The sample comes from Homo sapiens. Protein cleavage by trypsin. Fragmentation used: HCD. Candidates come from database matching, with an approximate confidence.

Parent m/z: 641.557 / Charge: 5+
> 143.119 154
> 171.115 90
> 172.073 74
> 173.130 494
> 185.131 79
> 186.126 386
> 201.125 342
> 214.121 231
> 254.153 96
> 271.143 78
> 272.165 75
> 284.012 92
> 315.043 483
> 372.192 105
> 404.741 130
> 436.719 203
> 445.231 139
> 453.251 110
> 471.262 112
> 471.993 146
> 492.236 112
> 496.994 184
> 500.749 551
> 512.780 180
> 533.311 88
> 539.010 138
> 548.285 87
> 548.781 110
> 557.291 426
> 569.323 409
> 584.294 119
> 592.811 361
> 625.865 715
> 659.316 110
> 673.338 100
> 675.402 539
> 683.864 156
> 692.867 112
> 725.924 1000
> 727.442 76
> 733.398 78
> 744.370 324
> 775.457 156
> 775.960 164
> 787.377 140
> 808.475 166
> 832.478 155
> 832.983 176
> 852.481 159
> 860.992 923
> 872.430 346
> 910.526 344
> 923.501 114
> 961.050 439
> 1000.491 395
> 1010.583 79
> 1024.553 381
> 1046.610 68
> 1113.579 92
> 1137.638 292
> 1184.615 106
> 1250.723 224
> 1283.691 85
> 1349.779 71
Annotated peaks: internal AV-CO = 143.119 | internal AV = 171.115 | internal GN = 172.073 | internal VT-CO = 173.130 | internal LA = 185.131 | a2 = 186.126 | internal VT = 201.125 | b2 = 214.121 | internal AVT-H2O = 254.153 | internal VGN = 271.143 | internal AVT = 272.165 | internal TVGN = 372.192 | y6++ = 404.741 | b8++ = 436.719 | y7-H2O++ = 453.251 | b9-NH3++ = 492.236 | b9++ = 500.749 | y8++ = 512.780 | y4 = 533.311 | b10-H2O++ = 548.285 | b10-NH3++ = 548.781 | b10++ = 557.291 | y9++ = 569.323 | b11-NH3++ = 584.294 | b11++ = 592.811 | y10++ = 625.865 | b6 = 673.338 | y11++ = 675.402 | b13-H2O++ = 683.864 | b13++ = 692.867 | y12++ = 725.924 | b14-H2O++ = 733.398 | b7 = 744.370 | y13++ = 775.457 | y13++ isotope = 775.960 | y6 = 808.475 | y14++ = 832.478 | y14++ isotope = 832.983 | y15-NH3++ = 852.481 | y15++ = 860.992 | b8 = 872.430 | y16++ = 910.526 | y7 = 923.501 | y17++ = 961.050 | b9 = 1000.491 | y18++ = 1010.583 | y8 = 1024.553 | b10 = 1113.579 | y9 = 1137.638 | b11 = 1184.615 | y10 = 1250.723 | b12 = 1283.691
Top candidate: NVDRSTAQQLAVTVGNVTVIITDFKEKTR, confident
Modified residues: none | Formula: C138H235N41O46 | Calculated mass: 3202.7310 Da | Explained intensity: 88% | Backbone bonds with an ion: 20 of 28 | Protein: RING1 and YY1-binding protein (RYBP, Q8N488)